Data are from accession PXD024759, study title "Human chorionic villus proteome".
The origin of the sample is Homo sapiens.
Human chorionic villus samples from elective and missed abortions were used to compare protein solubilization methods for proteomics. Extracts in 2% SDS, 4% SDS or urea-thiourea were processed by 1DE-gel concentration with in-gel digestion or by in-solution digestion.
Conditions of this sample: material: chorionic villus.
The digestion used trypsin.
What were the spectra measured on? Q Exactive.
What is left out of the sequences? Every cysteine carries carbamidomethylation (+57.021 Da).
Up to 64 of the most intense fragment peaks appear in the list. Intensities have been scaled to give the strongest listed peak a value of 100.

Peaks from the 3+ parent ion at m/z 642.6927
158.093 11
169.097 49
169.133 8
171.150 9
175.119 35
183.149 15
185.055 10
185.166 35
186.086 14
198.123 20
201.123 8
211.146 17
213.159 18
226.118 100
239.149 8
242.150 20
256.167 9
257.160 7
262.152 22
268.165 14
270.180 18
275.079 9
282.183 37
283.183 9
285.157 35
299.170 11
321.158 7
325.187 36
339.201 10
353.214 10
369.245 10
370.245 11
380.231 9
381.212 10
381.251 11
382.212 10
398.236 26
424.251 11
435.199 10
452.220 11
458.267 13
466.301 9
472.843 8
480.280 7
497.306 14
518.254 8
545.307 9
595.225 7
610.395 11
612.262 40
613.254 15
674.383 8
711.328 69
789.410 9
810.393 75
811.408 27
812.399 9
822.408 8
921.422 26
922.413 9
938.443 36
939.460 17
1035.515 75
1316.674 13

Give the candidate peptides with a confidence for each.
1) VLQGVLPALPQVVCNYR | high

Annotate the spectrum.
y1-NH3 (158.093), internal-PA (169.097), y1 (175.119), internal-LP-CO (183.149), a2 (185.166), internal-QG (186.086), internal-PQ-CO (198.123), internal-LP (211.146), b2 (213.159), internal-PQ (226.118), internal-LQ (242.150), internal-GVL (270.180), internal-CN (275.079), internal-LPA (282.183), internal-QGV (285.157), internal-LQG (299.170), y2-NH3 (321.158), internal-PQV (325.187), internal-LPQ (339.201), a4 (370.245), b4-H2O (380.231), b4-NH3 (381.212), internal-VLPA (381.251), b4 (398.236), internal-PQVV (424.251), y3-NH3 (435.199), y3 (452.220), b5-NH3 (480.280), b5 (497.306), y8(2+) (518.254), y4-NH3 (595.225), b6 (610.395), y4 (612.262), y5 (711.328), y6 (810.393), y7-NH3 (921.422), y7 (938.443), y8 (1035.515), y11 (1316.674)

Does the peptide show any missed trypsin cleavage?
No.

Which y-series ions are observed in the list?
y1, y3, y4, y5, y6, y7, y8 and y11.

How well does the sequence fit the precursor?
Error in ppm: +0.3 (calculated m/z 642.6925).

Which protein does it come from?
Choriogonadotropin subunit beta variant 1 (CGB1, A6NKQ9), residues 94 to 110; it is shared, with other genes numbering 3.